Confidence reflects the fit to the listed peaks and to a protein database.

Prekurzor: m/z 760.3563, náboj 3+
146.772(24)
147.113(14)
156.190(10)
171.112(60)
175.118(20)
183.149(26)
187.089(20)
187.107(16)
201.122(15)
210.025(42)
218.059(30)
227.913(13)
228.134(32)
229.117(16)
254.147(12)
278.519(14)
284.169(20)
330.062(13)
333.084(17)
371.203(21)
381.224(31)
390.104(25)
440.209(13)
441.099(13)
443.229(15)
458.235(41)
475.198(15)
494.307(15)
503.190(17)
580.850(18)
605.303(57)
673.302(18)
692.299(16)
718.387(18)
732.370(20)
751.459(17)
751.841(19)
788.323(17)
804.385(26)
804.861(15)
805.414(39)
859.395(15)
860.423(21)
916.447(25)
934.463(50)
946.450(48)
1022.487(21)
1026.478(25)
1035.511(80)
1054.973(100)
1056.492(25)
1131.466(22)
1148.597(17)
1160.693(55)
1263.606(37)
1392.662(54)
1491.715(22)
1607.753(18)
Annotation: y1 +K = 147.113 | y2 +H = 284.169 | y3 +S = 371.203 | y4 +S = 458.235 | y5 +F = 605.303 | y6 +L = 718.387 | y7 +S = 805.414 | y8 +E = 934.463 | y9 +T = 1035.511 | y10 +L = 1148.597 | y11 +D = 1263.606 | y12 +E = 1392.662 | y13 +V = 1491.715 | y15++ +LD = 860.423 | y17++ +GD = 946.450 | y19++ +GC[+57.0215] = 1054.973 | b2 +AV = 171.112 | b3 +G = 228.134 | b7 = 673.302 | b8 +D = 788.323 | b11 +VED = 1131.466 | y8-H2O = 916.447 | int. SL = 201.122 | int. GC[+57.0215] = 218.059 | int. DL = 229.117 | int. C[+57.0215]GD = 333.084 | int. GC[+57.0215]GD = 390.104
Call: AVGC[+57.0215]GDLDVEDLTESLFSSHK
Probability correct: 0.99
Next best: none
Modified residues: carbamidomethylation on C4
Molecular formula: C96H151N25O37S
Monoisotopic mass: 2278.0423 Da
Mass error: +2.1 ppm
Share of listed intensity explained: 60%
Observed mass: 2278.047 Da

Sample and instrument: The origin of the sample is Arabidopsis thaliana. The digestion used trypsin.